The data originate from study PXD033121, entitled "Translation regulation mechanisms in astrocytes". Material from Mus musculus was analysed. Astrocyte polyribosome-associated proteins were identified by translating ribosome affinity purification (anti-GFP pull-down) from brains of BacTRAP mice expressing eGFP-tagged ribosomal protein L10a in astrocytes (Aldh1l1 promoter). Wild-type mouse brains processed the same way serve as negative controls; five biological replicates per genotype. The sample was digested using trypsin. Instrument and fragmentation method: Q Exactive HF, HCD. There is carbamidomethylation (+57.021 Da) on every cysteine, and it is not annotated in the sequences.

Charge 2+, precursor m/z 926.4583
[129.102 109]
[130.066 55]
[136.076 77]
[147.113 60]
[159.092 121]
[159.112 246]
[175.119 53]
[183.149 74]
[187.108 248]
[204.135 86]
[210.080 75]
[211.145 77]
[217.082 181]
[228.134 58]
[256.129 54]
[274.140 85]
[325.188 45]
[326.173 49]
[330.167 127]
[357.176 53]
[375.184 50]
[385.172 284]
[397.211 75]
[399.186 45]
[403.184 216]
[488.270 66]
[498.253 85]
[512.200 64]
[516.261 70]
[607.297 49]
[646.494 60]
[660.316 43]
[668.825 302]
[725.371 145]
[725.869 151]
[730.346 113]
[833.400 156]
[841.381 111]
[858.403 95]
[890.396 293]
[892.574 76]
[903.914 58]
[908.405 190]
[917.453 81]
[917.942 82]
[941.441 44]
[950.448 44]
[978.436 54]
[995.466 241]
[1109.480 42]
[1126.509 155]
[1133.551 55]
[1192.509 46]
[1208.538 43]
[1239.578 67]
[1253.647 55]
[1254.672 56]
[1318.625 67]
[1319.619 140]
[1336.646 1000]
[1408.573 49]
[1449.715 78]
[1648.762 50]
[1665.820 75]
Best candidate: SVSELPIMHQD[Dehydrated]W[Oxidation]LNGK (0.90)
Modified residues: dehydration on D11 and oxidation on W12
Formula: C82H126N22O25S
Calculated monoisotopic mass: 1850.8985 Da
Cleavages seen: 11 of 15
Fragment annotation:
* 1336.65 = y11
* 668.83 = y11^2
* 385.17 = b4-18
* 187.11 = b2
* 159.11 = a2
* 995.47 = y8
* 403.18 = b4
* 217.08 = int. SE
* 833.40 = y14^2
* 1126.51 = y9
* 725.87 = y12^2 M+1
* 725.37 = y12^2
* 1319.62 = y11-17
* 330.17 = int. SEL
* 159.09 = W immonium
* 730.35 = y6
* 841.38 = y7-17
* 129.10 = y1-18
* 858.40 = y7
* 204.14 = y2
* 498.25 = b5-18
* 274.14 = b3
* 917.94 = prec-17^2
* 917.45 = prec-18^2
* 1449.72 = y12
* 211.15 = int. LP
* 1665.82 = y14
* 183.15 = int. LP-28
* 516.26 = b5
* 1239.58 = y10
* 1318.63 = y11-18
* 488.27 = a5
* 147.11 = y1
* 228.13 = int. LN
* 978.44 = y8-17
* 256.13 = b3-18
* 1648.76 = b14
* 375.18 = a4
* 607.30 = int. PIMHQ
* 660.32 = y11-17^2
* 1109.48 = y9-17